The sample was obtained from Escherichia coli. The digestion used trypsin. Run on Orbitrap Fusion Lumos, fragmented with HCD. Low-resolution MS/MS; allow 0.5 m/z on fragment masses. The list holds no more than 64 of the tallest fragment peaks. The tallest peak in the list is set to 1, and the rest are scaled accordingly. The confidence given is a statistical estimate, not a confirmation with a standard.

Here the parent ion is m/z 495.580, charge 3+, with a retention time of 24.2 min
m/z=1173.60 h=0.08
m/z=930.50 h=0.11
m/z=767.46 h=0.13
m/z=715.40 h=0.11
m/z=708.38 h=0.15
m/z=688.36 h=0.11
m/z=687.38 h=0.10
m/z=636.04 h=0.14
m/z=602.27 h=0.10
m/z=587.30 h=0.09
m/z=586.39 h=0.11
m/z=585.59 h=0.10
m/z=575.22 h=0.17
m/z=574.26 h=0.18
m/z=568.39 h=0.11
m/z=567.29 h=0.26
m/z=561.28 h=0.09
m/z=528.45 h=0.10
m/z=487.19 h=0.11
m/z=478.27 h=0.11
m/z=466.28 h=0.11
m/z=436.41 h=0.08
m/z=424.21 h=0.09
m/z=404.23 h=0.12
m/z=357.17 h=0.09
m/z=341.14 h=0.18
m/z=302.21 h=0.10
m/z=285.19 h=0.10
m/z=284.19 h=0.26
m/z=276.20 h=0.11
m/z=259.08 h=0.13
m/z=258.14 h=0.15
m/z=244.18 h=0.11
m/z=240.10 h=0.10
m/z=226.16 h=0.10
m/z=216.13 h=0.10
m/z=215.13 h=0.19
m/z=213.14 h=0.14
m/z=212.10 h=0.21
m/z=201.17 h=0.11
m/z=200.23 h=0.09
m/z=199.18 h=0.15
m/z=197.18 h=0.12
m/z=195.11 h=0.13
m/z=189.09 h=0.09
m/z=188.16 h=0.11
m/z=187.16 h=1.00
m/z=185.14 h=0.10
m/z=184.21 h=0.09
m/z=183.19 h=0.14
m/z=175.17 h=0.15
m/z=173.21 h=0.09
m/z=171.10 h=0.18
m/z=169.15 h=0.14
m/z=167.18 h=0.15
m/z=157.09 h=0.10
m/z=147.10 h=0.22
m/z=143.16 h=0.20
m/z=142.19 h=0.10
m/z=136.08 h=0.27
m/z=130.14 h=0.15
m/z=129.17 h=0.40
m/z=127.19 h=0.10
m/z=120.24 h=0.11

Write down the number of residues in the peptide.
12 residues in total.

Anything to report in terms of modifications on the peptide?
No modifications to list.

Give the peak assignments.
y1 +K (147.10) | y2 +E (276.20) | y3 +K (404.23) | y4 +Y (567.29) | y6 +SI (767.46) | y7 +Y (930.50) | y9 +NE (1173.60) | y10 2+ +P (636.04) | b2 +DV (215.13) | y1-H2O (129.17) | y2-H2O (258.14) | a2 (187.16) | a3 or y4 2+ (284.19) | Imm-Y (136.08) | y4 isotope (568.39)

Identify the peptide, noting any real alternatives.
1) DVPNEYSIYKEK (0.99)

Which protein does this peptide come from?
D-alanyl-D-alanine carboxypeptidase DacA (dacA, P0AEB4), residues 204 to 215.

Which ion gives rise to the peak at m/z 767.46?
The ion y6 accounts for m/z 767.46: the last 6 residues (SIYKEK), charge 1+.